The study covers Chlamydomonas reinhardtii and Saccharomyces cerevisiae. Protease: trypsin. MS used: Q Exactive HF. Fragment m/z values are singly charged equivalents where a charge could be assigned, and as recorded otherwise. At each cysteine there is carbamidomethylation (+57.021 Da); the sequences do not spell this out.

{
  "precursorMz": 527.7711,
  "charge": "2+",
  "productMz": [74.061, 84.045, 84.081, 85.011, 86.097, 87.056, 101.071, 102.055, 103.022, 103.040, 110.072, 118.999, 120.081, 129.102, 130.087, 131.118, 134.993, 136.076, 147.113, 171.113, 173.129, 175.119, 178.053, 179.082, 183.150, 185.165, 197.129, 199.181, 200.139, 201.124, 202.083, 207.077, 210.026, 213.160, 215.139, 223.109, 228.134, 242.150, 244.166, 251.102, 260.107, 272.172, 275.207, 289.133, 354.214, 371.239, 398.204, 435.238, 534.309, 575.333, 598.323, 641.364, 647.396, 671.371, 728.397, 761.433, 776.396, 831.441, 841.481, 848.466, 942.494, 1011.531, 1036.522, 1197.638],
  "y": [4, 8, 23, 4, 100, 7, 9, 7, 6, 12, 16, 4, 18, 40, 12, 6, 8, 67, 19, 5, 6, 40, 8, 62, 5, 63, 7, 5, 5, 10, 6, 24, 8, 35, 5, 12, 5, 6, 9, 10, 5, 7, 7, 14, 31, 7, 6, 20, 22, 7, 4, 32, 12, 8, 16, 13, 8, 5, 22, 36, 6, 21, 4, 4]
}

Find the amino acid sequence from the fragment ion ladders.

Taking the precursor at m/z 527.7711 with its charge of 2+, we get a neutral mass of 1053.528 Da.

Here is the y series, read from the C-terminus and starting from water plus a proton (19.018):
y1 147.113: +128.095 = K
y2 275.207: +128.094 = K
y3 435.238: +160.031 = C(+57.02)
y4 534.309: +99.071 = V
y5 647.396: +113.087 = L/I
y6 761.433: +114.037 = N
y7 848.466: +87.033 = S
What remains between the final y ion and the whole peptide (MH+)? 206.07 = Y with the terminal +43.01

Sequence matched: (carb)-YSNLVCKK (theoretical mass 1053.528 Da). The steps do not tell L from I, so the letters chosen there are not shown by the ladders.

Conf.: good
Fragment ions:
m/z 84.081: imm. K-NH3
m/z 86.097: imm. L/I
m/z 87.056: imm. N
m/z 129.102: y1-H2O
m/z 130.087: y1-NH3
m/z 136.076: imm. Y
m/z 147.113: y1
m/z 179.082: a1
m/z 207.077: b1
m/z 275.207: y2
m/z 435.238: y3
m/z 534.309: y4
m/z 647.396: y5
m/z 761.433: y6
m/z 831.441: y7-NH3
m/z 848.466: y7